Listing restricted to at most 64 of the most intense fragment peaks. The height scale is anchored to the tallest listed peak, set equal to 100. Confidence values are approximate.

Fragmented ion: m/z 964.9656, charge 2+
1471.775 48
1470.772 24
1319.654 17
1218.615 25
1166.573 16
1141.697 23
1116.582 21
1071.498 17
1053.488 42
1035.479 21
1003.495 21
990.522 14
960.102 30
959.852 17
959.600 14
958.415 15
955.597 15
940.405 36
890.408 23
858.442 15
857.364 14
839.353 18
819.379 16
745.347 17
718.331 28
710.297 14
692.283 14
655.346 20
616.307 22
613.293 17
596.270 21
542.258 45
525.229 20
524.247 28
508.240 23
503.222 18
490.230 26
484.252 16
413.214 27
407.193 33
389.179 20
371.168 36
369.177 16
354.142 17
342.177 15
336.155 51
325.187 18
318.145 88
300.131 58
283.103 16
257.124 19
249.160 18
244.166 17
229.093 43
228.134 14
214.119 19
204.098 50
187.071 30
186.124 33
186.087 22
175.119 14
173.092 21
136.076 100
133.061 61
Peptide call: ATYATSDFTLLELNNAAN
Conf.: very strong
Mods: none
Molecular formula: C84H129N21O31
Precursor mass error: +0.2 ppm
Explained intensity: 58%
Cleavages seen: 14 of 17
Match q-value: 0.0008
Protein: Protease 1 (P15636)
Neutral mass: 1927.917 Da
Peptide ends: one end was not made by the enzyme
Stretches of unproven order: A1-T2, S6-D7, N15-A16
Annotated peaks:
136.076 imm Y
318.145 b_3-H2O
133.061 y_1
300.131 internal-NNA
336.155 b_3
204.098 y_2
229.093 internal-NN
1053.488 b_10-H2O
940.405 b_9-H2O
371.168 y_4-H2O
407.193 b_4
187.071 y_2-NH3
413.214 internal-LNNA
490.230 b_5-H2O
508.240 b_5
616.307 y_6
186.087 y_2-H2O
173.092 b_2
389.179 y_4
257.124 y_3-H2O
839.353 b_8-H2O
503.222 y_5
1071.498 b_10
745.347 y_7
1166.573 b_11-H2O
958.415 b_9
342.177 internal-LNN
692.283 b_7-H2O
857.364 b_8
710.297 b_7
228.134 internal-LN

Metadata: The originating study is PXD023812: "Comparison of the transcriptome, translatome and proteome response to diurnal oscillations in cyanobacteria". Taxon: Synechocystis sp. PCC 6803 substr. GT-I. Bead-beating lysis in 8 M urea/TEAB, DTT/CAA reduction-alkylation, Lys-C then trypsin digestion, C18 Sep-Pak cleanup; nanoLC on 50 cm C18 column, 90 min gradient, Q Exactive HF data-dependent Top 8 acquisition. Experimental condition: strain: PCC 6803 substrain GT-I; material: cells; medium: BG-11; setting: turbidostat photobioreactor, artificial day-night light regime, 7% CO2. The peptides come from proteins digested with trypsin. Acquisition: HCD on Q Exactive HF.